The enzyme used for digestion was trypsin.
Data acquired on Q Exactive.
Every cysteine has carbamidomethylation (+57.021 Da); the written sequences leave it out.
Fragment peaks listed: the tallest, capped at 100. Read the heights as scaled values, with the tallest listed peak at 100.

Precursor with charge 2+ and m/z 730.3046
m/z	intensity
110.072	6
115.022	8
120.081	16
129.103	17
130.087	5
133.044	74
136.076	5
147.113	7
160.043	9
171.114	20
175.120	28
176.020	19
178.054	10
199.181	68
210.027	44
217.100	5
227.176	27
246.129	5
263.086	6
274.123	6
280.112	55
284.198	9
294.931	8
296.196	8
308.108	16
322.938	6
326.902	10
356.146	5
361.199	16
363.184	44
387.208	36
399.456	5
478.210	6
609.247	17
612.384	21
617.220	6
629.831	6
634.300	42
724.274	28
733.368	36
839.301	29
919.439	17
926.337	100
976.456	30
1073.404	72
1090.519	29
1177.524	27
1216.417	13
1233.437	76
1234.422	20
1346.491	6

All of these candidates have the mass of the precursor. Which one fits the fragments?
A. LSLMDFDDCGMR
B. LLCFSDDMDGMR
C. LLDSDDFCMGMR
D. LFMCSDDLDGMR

Choice B (LLCFSDDMDGMR).

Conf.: 0.99
Peak labels:
y8 926.34
y10 1233.44
C(cam) immonium 133.04
y9 1073.40
a2 199.18
CF-CO internal 280.11
y3 363.18
b3 387.21
y7 839.30
y6 724.27
y1 175.12
b2 227.18
y5 609.25
F immonium 120.08
CF internal 308.11
y10-NH3 1216.42
LC internal 274.12
y10++ 617.22
y4 478.21
LC-CO internal 246.13
Likely also present: IGLSNGWVGSEWR [z=2] - b2 171.11, b3 284.20, y2 361.20, y5 634.30, y6 733.37, y7 919.44